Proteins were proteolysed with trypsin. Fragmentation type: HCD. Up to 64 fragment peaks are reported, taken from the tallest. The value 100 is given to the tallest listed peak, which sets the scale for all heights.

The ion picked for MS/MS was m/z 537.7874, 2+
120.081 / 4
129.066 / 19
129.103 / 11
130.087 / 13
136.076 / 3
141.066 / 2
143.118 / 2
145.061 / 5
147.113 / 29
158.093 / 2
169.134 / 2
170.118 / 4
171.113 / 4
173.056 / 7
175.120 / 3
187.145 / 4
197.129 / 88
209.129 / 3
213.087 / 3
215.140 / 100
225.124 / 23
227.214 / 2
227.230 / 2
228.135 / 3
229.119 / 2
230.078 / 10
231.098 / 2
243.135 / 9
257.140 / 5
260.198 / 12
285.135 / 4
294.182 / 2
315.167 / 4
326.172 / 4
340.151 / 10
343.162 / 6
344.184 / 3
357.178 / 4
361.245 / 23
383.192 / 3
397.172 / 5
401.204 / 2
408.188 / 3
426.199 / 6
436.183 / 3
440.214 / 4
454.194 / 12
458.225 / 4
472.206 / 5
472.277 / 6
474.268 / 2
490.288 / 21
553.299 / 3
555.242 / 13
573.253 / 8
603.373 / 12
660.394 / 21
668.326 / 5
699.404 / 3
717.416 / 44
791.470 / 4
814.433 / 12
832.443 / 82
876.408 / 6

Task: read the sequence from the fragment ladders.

The 2+ precursor at m/z 537.7874 corresponds to a neutral mass of 1073.560 Da.

The y series goes from the C-terminus, and its starting value is water plus a proton (19.018):
y1 147.113: +128.095 = K
y2 260.198: +113.085 = L/I
y3 361.245: +101.047 = T
y4 490.288: +129.043 = E
y5 603.373: +113.085 = L/I
y6 660.394: +57.021 = G
y7 717.416: +57.022 = G
y8 832.443: +115.027 = D
Subtract the last y ion from the whole peptide (MH+): 242.12 = possibly E + L/I, or K + N (order not shown)

Stepping through the b ions from the N-terminus, beginning from a proton (1.007):
b2 243.135: +242.128 = possibly E + L/I, or K + N (order not shown)
b ion 472.206: +229.071 = possibly D + N (order not shown)

These steps get as far as [242.128 Da]DGGLETLK, leaving the gaps open. Any L could be I.

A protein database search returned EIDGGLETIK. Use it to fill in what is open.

The gap of 242.128 is EI, calculated 242.127.
Peptide mass: 1073.560 Da (calculated).

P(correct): 99%
Peaks accounted for:
| m/z | ion |
|---|---|
| 147.11 | y1 |
| 260.20 | y2 |
| 361.25 | y3 |
| 490.29 | y4 |
| 603.37 | y5 |
| 660.39 | y6 |
| 717.42 | y7 |
| 832.44 | y8 |
| 243.14 | b2 |
| 472.21 | b5 |
| 129.10 | y1-18 |
| 130.09 | y1-17 |
| 472.28 | y4-18 |
| 699.40 | y7-18 |
| 814.43 | y8-18 |
| 225.12 | b2-18 |
| 340.15 | b3-18 |
| 397.17 | b4-18 |
| 454.19 | b5-18 |
| 215.14 | a2 |
| 143.12 | internal GL-28 |
| 145.06 | internal DG-28 |
| 171.11 | internal GL |
| 173.06 | internal DG |
| 213.09 | internal ET-18 |
| 228.14 | internal GGL |
| 229.12 | internal ID |
| 230.08 | internal DGG |
| 231.10 | internal ET |
| 326.17 | internal LET-18 |
| 343.16 | internal IDGG |
| 344.18 | internal LET |
| 357.18 | internal GGLE |
| 401.20 | internal GLET |